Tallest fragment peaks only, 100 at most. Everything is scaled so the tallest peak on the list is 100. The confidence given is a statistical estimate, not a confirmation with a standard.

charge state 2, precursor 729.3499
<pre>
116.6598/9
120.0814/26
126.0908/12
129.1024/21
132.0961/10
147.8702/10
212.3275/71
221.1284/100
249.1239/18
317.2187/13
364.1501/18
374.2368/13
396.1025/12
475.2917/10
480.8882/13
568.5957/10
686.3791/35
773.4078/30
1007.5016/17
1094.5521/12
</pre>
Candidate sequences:
  TFDSSFSPNTGK(ac)K (prob. 0.99)
Molecular formula: C64H96N16O23
Precursor mass error: +1.2 ppm
Matched intensity: 70%
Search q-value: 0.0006
Protein's organism: Homo sapiens
Marked peaks: 317.2187 y2; 374.2368 y3; 475.2917 y4; 686.3791 y6; 773.4078 y7; 1007.5016 y9; 1094.5521 y10; 249.1239 b2; 364.1501 b3; 129.1024 y1-H2O; 221.1284 a2; 120.0814 imm(F); 126.0908 imm(K(ac)-NH3)

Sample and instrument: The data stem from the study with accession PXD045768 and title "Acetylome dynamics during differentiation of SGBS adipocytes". Sample: Homo sapiens. Experimental condition: strain: SGBS; material: differentiating adipocytes (cells); treatment: adipogenic differentiation; extract: acetyl-lysine immunoaffinity enriched peptides. Proteins were cut into peptides with trypsin. Mass spectrometer: Q Exactive HF.